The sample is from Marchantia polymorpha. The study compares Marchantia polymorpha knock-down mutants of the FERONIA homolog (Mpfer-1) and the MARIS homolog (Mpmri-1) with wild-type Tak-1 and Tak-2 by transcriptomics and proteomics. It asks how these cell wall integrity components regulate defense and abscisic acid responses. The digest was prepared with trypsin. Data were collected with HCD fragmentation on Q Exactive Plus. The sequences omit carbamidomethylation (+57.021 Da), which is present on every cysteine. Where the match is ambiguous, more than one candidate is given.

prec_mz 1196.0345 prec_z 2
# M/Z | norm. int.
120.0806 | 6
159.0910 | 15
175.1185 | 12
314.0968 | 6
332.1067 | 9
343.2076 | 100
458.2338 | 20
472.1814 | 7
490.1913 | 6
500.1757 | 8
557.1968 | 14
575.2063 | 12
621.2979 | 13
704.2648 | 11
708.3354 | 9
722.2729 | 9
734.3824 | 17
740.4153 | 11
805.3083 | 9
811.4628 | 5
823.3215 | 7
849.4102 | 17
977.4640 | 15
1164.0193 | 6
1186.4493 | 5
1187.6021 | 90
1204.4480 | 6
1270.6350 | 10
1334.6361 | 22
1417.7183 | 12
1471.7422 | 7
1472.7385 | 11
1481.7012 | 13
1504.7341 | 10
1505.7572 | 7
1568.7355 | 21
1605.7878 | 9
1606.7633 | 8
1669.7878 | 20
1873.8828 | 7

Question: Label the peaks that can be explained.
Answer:
175.1185  y1 +R
343.2076  y3 +PA
458.2338  y4 +D
621.2979  y5 +Y
734.3824  y6 +L
849.4102  y7 +D
977.4640  y8 +Q
1187.6021  y10 +PL
1334.6361  y11 +M[Oxidation]
1481.7012  y12 +F
1568.7355  y13 +S
1669.7878  y14 +T
1873.8828  y16 +GF
332.1067  b3 +ESD
575.2063  b5 +WG
722.2729  b6 +F
823.3215  b7 +T
1204.4480  b10 +SFM[Oxidation]
1270.6350  y11-CH4SO
1504.7341  y13-CH4SO
1605.7878  y14-CH4SO
314.0968  b3-H2O
500.1757  b4-H2O
557.1968  b5-H2O
704.2648  b6-H2O
805.3083  b7-H2O
1186.4493  b10-H2O
120.0806  immonium F
159.0910  immonium W

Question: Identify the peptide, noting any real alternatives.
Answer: ESDWGFTSFM[Oxidation]PLQDLYDPAR
Est. probability: 99%

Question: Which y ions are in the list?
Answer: y1, y3, y4, y5, y6, y7, y8, y10, y11, y12, y13, y14 and y16.

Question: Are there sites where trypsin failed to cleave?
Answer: No site was missed.

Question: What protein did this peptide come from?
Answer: ubiquitinyl hydrolase 1 (AXG93_2334s1170, A0A176W5H6), residues 158 to 177; the same sequence is also encoded elsewhere (other genes: 1).

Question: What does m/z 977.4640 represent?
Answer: m/z 977.4640: y8, the last 8 residues (QDLYDPAR), charge 1+.